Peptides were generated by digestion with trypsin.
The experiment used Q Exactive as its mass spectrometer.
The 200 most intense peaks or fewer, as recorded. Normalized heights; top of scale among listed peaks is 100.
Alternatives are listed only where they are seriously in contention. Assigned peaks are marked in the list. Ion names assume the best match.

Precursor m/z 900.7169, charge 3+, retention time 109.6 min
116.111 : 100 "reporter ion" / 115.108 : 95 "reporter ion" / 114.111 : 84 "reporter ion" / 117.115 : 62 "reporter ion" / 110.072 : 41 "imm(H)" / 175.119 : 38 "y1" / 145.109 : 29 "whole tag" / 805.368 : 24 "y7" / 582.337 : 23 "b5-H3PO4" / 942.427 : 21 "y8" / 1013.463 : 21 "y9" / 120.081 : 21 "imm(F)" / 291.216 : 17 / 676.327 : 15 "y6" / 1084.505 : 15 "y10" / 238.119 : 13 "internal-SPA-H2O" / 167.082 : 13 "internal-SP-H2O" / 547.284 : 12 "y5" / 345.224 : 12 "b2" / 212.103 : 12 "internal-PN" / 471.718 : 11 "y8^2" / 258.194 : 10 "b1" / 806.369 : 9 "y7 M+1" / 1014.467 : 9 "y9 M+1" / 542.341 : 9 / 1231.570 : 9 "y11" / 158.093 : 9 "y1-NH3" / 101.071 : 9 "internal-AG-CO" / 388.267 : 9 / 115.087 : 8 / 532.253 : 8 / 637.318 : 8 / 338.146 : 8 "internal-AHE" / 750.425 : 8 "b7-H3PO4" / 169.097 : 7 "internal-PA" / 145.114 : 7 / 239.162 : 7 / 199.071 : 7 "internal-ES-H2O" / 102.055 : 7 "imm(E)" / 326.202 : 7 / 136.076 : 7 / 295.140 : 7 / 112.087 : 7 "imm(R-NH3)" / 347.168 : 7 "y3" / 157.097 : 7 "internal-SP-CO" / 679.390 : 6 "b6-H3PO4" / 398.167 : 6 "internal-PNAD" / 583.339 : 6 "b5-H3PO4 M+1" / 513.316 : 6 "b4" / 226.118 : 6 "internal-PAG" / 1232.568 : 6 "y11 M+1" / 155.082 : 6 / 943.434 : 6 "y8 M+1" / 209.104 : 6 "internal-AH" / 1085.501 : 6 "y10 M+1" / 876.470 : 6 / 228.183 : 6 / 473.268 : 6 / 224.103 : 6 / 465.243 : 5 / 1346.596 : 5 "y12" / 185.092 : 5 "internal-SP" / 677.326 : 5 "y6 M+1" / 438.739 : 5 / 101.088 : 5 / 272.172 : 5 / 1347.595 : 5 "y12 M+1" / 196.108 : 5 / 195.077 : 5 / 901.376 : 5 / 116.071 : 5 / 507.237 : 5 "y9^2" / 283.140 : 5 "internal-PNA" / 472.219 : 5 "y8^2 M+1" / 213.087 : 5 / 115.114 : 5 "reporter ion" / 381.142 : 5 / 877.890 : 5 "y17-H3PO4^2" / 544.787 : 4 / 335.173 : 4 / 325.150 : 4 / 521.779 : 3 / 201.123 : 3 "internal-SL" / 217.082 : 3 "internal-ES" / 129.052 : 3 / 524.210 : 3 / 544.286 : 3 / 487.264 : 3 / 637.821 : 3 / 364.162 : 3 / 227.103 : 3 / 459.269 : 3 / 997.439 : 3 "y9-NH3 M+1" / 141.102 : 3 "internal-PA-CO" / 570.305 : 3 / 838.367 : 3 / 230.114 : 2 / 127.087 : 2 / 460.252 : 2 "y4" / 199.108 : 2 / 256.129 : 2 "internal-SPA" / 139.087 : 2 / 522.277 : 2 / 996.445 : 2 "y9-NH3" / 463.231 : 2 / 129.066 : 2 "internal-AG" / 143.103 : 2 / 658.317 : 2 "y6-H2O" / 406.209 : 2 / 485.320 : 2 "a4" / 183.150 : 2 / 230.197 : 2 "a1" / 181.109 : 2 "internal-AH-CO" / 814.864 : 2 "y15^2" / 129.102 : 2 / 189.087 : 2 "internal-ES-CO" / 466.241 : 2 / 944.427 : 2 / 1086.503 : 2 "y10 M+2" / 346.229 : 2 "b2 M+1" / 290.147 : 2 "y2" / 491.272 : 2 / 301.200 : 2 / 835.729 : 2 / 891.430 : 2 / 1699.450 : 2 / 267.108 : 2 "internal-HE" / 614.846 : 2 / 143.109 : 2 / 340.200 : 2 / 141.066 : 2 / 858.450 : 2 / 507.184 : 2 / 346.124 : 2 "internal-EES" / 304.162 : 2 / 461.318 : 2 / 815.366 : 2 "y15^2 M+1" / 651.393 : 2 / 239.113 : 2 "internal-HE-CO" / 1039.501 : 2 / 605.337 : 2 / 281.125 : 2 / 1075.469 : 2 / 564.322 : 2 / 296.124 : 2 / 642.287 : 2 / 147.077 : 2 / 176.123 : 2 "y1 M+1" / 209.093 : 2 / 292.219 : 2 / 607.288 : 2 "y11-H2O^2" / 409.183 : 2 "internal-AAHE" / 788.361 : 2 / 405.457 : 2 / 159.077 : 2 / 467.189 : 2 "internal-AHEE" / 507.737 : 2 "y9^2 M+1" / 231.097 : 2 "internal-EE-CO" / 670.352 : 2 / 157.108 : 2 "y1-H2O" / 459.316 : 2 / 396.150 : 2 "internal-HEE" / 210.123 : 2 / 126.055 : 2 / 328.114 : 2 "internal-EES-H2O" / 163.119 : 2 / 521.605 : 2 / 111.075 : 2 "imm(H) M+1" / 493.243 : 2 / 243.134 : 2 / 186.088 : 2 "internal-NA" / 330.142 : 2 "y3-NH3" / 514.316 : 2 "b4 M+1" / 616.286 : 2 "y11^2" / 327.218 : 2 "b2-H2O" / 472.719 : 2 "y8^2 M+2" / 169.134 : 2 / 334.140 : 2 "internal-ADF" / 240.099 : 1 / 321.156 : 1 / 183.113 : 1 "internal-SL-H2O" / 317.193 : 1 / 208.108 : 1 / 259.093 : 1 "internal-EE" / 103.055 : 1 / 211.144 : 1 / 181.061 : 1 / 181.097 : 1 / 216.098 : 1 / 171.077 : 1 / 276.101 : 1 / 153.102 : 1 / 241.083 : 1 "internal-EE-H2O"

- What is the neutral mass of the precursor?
  2699.129 Da [(m/z − 1.00728) × 3].

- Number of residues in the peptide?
  Its length is 24 residues.

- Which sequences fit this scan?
  (itraq4)-ISPAS(ph)PAGS(ph)PNADFAAHEESLGDR (prob. 0.99)

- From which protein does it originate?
  Endosome-associated-trafficking regulator 1 (Entr1, A2AIW0), residues 237 to 260.

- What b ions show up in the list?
  b1, b2 and b4.